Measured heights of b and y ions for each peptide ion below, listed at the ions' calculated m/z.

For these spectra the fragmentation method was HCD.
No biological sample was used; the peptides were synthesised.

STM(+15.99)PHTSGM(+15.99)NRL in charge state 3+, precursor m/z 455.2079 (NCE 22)
189.087 236 b2
285.621 9 b5++
303.655 6 y5++
336.122 15 b3
347.171 7 y6++
379.661 6 b7++
397.695 46 y7++
402.246 18 y3
466.224 299 y8++
514.751 745 y9++
549.281 11 y4
570.234 27 b5
588.268 999 y10++
606.303 48 y5
638.792 217 y11++
693.335 59 y6
794.383 49 y7
931.441 17 y8
1028.494 9 y9

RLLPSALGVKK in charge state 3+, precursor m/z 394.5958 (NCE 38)
147.113 128 y1
187.642 3 y3++
192.142 3 b3++
216.152 12 y4++
240.668 8 b4++
270.192 290 b2
272.694 22 y5++
275.208 327 y2
374.276 54 y3
383.277 999 b3
400.255 22 y8++
431.298 367 y4
480.329 11 b4
544.382 125 y5
567.361 301 b5
615.419 60 y6
638.398 240 b6
702.451 64 y7
799.504 7 y8
808.504 15 b8

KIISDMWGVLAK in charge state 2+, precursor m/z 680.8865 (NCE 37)
147.113 892 y1
218.150 999 y2
242.186 410 b2
331.234 974 y3
355.270 262 b3
430.302 343 y4
442.302 43 b4
466.239 32 b8++
487.324 824 y5
557.329 81 b5
673.403 489 y6
688.370 167 b6
804.444 415 y7
874.449 125 b7
919.471 184 y8
931.471 461 b8
1006.503 708 y9
1030.539 395 b9
1119.587 900 y10
1232.671 188 y11

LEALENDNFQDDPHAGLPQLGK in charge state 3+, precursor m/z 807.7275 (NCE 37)
147.113 74 y1
159.113 6 y3++
204.134 222 y2
243.134 999 b2
314.171 507 b3
317.218 236 y3
427.255 29 b4
445.277 27 y4
460.769 78 y9++
509.296 115 y10++
542.330 469 y5
556.298 5 b5
566.809 7 y11++
624.323 12 y12++
655.414 26 y6
712.435 97 y7
761.886 8 y14++
783.472 122 y8
818.908 8 y15++
876.421 9 y16++
920.531 40 y9
1017.584 200 y10
1132.611 17 y11
1247.638 27 y12
1375.696 13 y13
1522.765 8 y14

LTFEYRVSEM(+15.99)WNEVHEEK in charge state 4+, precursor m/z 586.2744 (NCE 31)
147.113 595 y1
215.139 999 b2
276.155 293 y2
405.198 221 y3
442.709 110 y7++
535.749 172 y8++
542.257 730 y4
563.282 58 b9++
609.266 122 y9++
617.949 278 y14+++
641.325 546 y5
660.963 212 y15+++
709.986 986 y16+++
743.669 470 y17+++
770.368 530 y6
884.411 724 y7
926.420 544 y14++
990.941 660 y15++
1070.490 317 y8

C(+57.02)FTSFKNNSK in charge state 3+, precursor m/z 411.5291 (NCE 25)
147.113 63 y1
231.619 9 y4++
234.145 52 y2
295.666 54 y5++
308.106 90 b2
348.188 44 y3
369.201 160 y6++
386.178 6 b6++
409.154 51 b3
412.717 413 y7++
443.200 4 b7++
462.231 264 y4
463.241 999 y8++
496.186 24 b4
500.221 10 b8++
536.775 430 y9++
543.737 19 b9++
590.326 127 y5
643.254 3 b5
737.394 76 y6
824.426 58 y7
885.392 2 b7
925.474 11 y8

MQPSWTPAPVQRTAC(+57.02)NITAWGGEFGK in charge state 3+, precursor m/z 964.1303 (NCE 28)
147.113 7 y1
204.134 27 y2
260.106 355 b2
351.203 69 y3
357.159 19 b3
480.245 13 y4
537.267 27 y5
594.288 125 y6
630.270 19 b5
731.318 47 b6
780.367 85 y7
834.402 15 y15++
851.405 47 y8
898.431 12 y16++
952.452 88 y9
996.491 174 y18++
1032.010 42 y19++
1065.536 10 y10
1080.536 999 y20++
1131.060 305 y21++
1179.579 15 y11
1224.100 110 y22++
1267.616 76 y23++
1316.142 589 y24++

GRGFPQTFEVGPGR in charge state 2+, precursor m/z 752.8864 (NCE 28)
175.119 151 y1
214.130 122 b2
386.215 40 y4
418.220 48 b4
485.283 229 y5
544.280 118 y10++
744.379 999 b7
761.394 93 y7
862.442 41 y8
1020.490 264 b9
1087.553 264 y10
1119.558 85 b10
1291.643 161 y12
1330.654 49 b13

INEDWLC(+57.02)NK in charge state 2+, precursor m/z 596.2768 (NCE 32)
147.113 138 y1
228.134 660 b2
261.156 387 y2
357.177 110 b3
421.186 999 y3
472.204 93 b4
534.270 698 y4
539.735 30 y8++
658.283 122 b5
720.350 740 y5
771.367 27 b6
835.377 682 y6
964.419 923 y7
1078.462 878 y8

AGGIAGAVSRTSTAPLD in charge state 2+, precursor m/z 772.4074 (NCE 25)
129.066 2 b2
134.045 2 y1
186.087 22 b3
247.129 30 y2
299.171 120 b4
344.182 999 y3
370.208 98 b5
415.219 122 y4
427.230 37 b6
471.262 11 b11++
498.267 70 b7
514.778 4 b12++
516.266 14 y5
565.302 13 b13++
587.807 2 y12++
597.336 49 b8
600.820 38 b14++
603.298 10 y6
623.325 10 y13++
649.347 62 b15++
679.867 4 y14++
684.367 11 b9
704.346 16 y7
705.889 39 b16++
840.469 33 b10
860.447 27 y8
941.516 28 b11
947.479 131 y9
1028.548 33 b12
1046.548 102 y10
1117.585 43 y11
1129.596 78 b13
1174.606 183 y12
1200.633 556 b14
1245.643 133 y13

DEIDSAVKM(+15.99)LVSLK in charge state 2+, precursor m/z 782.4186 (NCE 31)
147.113 311 y1
245.077 999 b2
260.197 198 y2
347.229 510 y3
358.161 176 b3
417.760 9 y7++
446.297 135 y4
467.294 9 y8++
473.188 124 b4
502.812 32 y9++
503.232 46 b9++
546.328 282 y10++
559.381 96 y5
559.774 30 b10++
560.220 77 b5
603.842 282 y11++
631.257 160 b6
652.824 30 b12++
660.384 412 y12++
706.417 167 y6
709.366 11 b13++
724.905 156 y13++
730.325 140 b7
834.512 333 y7
858.420 10 b8
933.580 243 y8
1004.617 164 y9
1091.649 220 y10
1118.540 89 b10
1206.676 340 y11
1217.608 78 b11
1304.640 54 b12
1319.760 50 y12
1417.724 9 b13

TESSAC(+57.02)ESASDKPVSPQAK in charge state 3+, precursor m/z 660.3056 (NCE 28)
147.113 10 y1
218.150 11 y2
231.098 419 b2
318.130 52 b3
363.711 16 y7++
405.162 8 b4
427.758 15 y8++
443.261 43 y4
476.199 8 b5
485.272 3 y9++
528.788 11 y10++
530.293 26 y5
564.306 11 y11++
607.822 42 y12++
629.362 6 y6
672.344 52 y13++
726.414 90 y7
752.359 161 y14++
765.272 3 b7
787.878 137 y15++
831.394 199 y16++
854.509 20 y8
874.910 999 y17++
939.431 34 y18++
969.536 9 y9
1056.568 19 y10
1125.400 3 b11
1127.605 9 y11
1214.638 15 y12
1343.680 4 y13